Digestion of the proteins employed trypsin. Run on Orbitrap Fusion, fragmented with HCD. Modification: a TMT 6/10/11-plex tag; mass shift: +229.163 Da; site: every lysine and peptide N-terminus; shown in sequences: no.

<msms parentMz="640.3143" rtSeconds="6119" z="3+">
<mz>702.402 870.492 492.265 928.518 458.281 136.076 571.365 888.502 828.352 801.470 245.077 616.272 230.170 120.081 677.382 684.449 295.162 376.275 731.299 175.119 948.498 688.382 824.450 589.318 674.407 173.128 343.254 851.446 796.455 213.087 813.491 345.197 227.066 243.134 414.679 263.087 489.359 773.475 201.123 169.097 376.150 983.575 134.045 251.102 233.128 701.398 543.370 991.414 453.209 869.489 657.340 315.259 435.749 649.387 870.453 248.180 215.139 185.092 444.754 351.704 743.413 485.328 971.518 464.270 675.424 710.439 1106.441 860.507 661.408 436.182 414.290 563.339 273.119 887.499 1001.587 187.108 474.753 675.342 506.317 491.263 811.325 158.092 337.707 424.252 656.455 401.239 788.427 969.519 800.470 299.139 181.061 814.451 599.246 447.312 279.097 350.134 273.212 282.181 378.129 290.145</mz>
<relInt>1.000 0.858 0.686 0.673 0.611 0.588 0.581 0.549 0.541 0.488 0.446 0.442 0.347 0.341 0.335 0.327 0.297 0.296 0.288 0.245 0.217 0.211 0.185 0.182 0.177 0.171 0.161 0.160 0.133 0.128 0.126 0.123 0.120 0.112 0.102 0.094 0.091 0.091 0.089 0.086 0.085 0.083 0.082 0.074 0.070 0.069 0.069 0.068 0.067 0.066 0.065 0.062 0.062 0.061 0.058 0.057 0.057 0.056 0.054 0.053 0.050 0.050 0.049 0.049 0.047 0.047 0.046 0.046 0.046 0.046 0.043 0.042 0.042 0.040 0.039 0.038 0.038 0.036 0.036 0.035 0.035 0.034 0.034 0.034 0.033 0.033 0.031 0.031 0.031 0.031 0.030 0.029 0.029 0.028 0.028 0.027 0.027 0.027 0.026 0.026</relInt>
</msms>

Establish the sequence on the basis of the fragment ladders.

The precursor is at m/z 640.3143, its charge is 3+, and its neutral mass is 1917.921 Da.

y-ion series, C-terminus onward, starting at 19.018 (water plus a proton):
y1 175.119: +156.101 = R
y2 290.145: +115.026 = D
y3 453.209: +163.064 = Y
y4 616.272: +163.063 = Y
y5 731.299: +115.027 = D
y6 828.352: +97.053 = P
y7 991.414: +163.062 = Y
y8 1106.441: +115.027 = D
The whole peptide (MH+) lies 812.49 above the last y ion, matching an unread stretch

The b ions, taken from the N-terminus, build up from a proton (1.007):
b1 343.254: +342.247 = L/I with the terminal +229.16
b2 458.281: +115.027 = D
b3 571.365: +113.084 = L/I
b4 684.449: +113.084 = L/I
b5 813.491: +129.042 = E
b6 928.518: +115.027 = D

The peptide LDILEDYPDYYDR is the match, with a theoretical mass of 1917.920 Da. These steps cannot tell L from I.

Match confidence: near certain
Assigned peaks:
- imm. Y, 136.076
- y1-NH3+, 158.092
- y1+, 175.119
- whole tag, 230.170
- y2-NH3+, 273.119
- y2+, 290.145
- a1+, 315.259
- b1+, 343.254
- int(DYP), 376.150
- y6++, 414.679
- y3-NH3+, 436.182
- y3+, 453.209
- b2+, 458.281
- a3+, 543.370
- b3+, 571.365
- y4-NH3+, 599.246
- y4+, 616.272
- a4+, 656.455
- b4+, 684.449
- y5+, 731.299
- y6-NH3+, 811.325
- b5+, 813.491
- y6+, 828.352
- b6+, 928.518
- y7+, 991.414
- y8+, 1106.441